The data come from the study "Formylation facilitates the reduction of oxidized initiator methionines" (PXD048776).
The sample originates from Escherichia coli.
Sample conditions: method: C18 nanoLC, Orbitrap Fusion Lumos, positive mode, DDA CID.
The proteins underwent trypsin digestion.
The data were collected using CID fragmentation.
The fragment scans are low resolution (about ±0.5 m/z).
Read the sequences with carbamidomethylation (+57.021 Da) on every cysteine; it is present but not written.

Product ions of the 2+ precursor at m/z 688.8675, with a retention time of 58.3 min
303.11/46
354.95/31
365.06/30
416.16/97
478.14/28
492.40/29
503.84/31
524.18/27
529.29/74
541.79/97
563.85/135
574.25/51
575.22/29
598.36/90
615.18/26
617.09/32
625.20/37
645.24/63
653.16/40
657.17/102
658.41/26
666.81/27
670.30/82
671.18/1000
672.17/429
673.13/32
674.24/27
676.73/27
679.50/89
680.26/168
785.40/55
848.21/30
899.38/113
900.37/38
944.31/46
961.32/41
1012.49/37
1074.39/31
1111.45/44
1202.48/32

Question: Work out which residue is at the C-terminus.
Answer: Residue: arginine (R).

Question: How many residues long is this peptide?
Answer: Residues: 11.

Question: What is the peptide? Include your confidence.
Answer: SYNLNQQLLQR, 99%

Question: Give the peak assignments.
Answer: {"563.85": "y9^2", "899.38": "y7", "657.17": "y5", "416.16": "y3", "679.50": "precursor-H2O^2", "529.29": "y4", "645.24": "y10^2", "785.40": "y6", "574.25": "b5-H2O", "303.11": "y2", "944.31": "b8-NH3", "961.32": "b8", "900.37": "y7+i", "1012.49": "y8", "1202.48": "b10", "1074.39": "b9", "848.21": "b7", "365.06": "b3", "478.14": "b4"}

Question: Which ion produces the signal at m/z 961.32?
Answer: The ion observed at m/z 961.32 is b8. It represents the first 8 residues (SYNLNQQL), charge 1+.